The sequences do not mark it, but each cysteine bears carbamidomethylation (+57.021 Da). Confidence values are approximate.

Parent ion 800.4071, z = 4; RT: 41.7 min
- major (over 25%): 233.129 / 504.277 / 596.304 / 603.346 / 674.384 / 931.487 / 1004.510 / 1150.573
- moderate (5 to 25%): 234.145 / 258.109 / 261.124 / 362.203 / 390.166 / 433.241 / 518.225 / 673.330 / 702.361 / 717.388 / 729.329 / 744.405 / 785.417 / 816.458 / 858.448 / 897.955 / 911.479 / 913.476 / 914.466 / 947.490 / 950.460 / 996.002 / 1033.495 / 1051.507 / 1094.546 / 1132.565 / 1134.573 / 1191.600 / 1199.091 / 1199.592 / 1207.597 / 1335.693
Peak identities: y(2) (234.145) | y(4) (362.203) | y(5) (433.241) | y(6) (504.277) | y(7) (603.346) | y(8) (674.384) | y(10) (931.487) | y(11) (1094.546) | y(12) (1191.600) | y(12)^2 (596.304) | b(3) (258.109) | b(9) (950.460) | b(10) (1051.507) | b(11) (1150.573) | b(12) (1207.597) | b(13) (1335.693) | b(18)^2 (897.955) | b(19)^2 (947.490) | b(20)^2 (1004.510) | b(21)^3 (702.361) | b(22)^2 (1134.573) | b(23)^2 (1199.091) | y(9)-NH3 (785.417) | y(10)-H2O (913.476) | y(10)-NH3 (914.466) | b(10)-H2O (1033.495) | b(11)-H2O (1132.565) | b(20)-NH3^2 (996.002) | int. PY-CO (233.129) | int. PY (261.124) | int. PYE (390.166) | int. PYEQ (518.225) | b(23)^2 isotope (1199.592)
Likeliest peptide: AN(+0.98)ALLAHEETVGKPGFTGVNPYEQAVAAGASK
Match confidence: fairly confident, 95%
Formula: C141H220N38O47; Monoisotopic mass: 3197.5993 Da; Error: -0.0 ppm; Intensity explained: 90%; Bond coverage: 18 of 31; Measured neutral mass: 3197.599 Da; Stretches of unproven order: A1-A3, L4-E9, P14-G18, G29-A30, S31-K32

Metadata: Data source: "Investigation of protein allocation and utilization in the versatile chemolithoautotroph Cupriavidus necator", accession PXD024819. This sample is of Cupriavidus necator H16 origin. Conditions of this sample: strain: H16 (DSM 428); genome: GCA_000009285.2; material: whole cells; setting: chemostat steady state; medium: minimal medium, ammonium limitation (fructose carbon source); dilution rate: 0.25 per hour. Protease used: trypsin. Fragmentation was carried out by HCD, with Q Exactive HF as the instrument.